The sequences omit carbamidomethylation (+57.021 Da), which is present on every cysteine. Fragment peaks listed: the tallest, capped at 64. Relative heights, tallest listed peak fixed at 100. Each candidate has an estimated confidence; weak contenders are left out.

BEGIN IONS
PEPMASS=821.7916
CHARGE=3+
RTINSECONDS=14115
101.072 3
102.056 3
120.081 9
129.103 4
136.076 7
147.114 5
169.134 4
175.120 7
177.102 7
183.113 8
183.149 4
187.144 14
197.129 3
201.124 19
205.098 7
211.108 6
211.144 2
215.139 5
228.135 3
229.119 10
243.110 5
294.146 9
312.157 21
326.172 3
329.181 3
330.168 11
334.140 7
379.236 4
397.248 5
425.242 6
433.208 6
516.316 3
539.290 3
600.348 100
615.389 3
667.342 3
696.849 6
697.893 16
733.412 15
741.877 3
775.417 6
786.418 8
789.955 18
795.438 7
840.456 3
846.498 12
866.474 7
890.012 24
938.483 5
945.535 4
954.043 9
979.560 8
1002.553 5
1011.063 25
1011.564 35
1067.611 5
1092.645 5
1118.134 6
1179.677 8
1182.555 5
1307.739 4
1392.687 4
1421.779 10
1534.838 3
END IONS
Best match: Q(+0.98)VTINKSLLAPLNVELDPEIQK
Reliability: 85%
Modifications: deamidation on Q1
Chemical formula: C110H187N27O36
Error: -4.2 ppm
Protein match: Keratin, type II cytoskeletal 73 (KRT73, Q86Y46)
Taxon: Homo sapiens
Stretches of unproven order: Q1-V2, P11-Q21
Interpreted peaks: 147.114: y1 +K, 697.893: y12 2+, 733.412: y13 2+ +A, 789.955: y14 2+ +L, 846.498: y15 2+ +L, 890.012: y16 2+ +S, 954.043: y17 2+ +K, 1011.063: y18 2+ +N, 1067.611: y19 2+ +I, 1118.134: y20 2+ +T, 229.119: b2 +Q(+0.98)V, 330.168: b3 +T, 129.103: y1-H2O, 945.535: y17-NH3 2+, 1002.553: y18-NH3 2+, 211.108: b2-H2O, 312.157: b3-H2O, 425.242: b4-H2O, 539.290: b5-H2O, 102.056: a1, 201.124: a2, 326.172: internal-LDP, 329.181: internal-TIN, 101.072: Imm-Q, 1011.564: y18 2+ isotope

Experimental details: Sample species: Homo sapiens. The technique used to fragment the peptides was HCD.